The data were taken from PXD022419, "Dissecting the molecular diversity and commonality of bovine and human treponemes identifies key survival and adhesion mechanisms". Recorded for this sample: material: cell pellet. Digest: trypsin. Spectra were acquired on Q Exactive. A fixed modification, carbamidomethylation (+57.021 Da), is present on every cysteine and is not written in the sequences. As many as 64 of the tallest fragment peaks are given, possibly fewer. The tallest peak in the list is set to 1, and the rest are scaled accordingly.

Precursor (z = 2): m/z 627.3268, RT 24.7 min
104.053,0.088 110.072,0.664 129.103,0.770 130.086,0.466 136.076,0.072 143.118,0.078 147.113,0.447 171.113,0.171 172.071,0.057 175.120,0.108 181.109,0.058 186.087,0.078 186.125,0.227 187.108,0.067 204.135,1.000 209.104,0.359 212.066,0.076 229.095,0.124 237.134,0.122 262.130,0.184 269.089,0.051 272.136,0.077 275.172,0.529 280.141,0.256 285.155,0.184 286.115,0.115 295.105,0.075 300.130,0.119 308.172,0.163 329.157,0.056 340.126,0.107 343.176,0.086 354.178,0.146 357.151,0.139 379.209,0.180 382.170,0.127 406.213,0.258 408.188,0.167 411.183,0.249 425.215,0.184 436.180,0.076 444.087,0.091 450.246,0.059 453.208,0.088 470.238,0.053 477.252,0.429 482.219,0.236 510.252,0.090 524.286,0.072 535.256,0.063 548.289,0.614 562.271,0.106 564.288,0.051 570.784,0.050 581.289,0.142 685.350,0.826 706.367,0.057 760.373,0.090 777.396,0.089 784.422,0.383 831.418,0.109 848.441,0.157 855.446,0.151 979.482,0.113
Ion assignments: 147.113 is y1 +K | 204.135 is y2 +G | 275.172 is y3 +A | 406.213 is y4 +M | 477.252 is y5 +A | 548.289 is y6 +A | 685.350 is y7 +H | 343.176 is y7(2+) | 784.422 is y8 +V | 855.446 is y9 +A | 570.784 is y12(2+) +GNN | 171.113 is b2 +LG | 285.155 is b3 +N | 470.238 is b5 +NA | 706.367 is b7 +VH | 777.396 is b8 +A | 848.441 is b9 +A | 979.482 is b10 +M | 129.103 is y1-18 | 130.086 is y1-17 | 186.125 is y2-18 | 187.108 is y2-17 | 562.271 is y12-17(2+) | 382.170 is b4-17 | 453.208 is b5-17 | 760.373 is b8-17 | 831.418 is b9-17 | 143.118 is a2 | 172.071 is internal GN | 181.109 is internal HA-28 | 186.087 is internal NA | 209.104 is internal HA | 229.095 is internal NN | 237.134 is internal VH | 280.141 is internal HAA | 286.115 is internal GNN | 300.130 is internal NNA | 308.172 is internal AVH | 357.151 is internal GNNA | 379.209 is internal AVHA | 411.183 is internal HAAM | 104.053 is imm M | 110.072 is imm H
Potential peptides:
#1 LGNNAVHAAMAGK (0.99)
Mods: none | Formula: C52H88N18O16S | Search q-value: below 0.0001 | Precursor neutral mass: 1252.639 Da | Residues the ladder does not order: none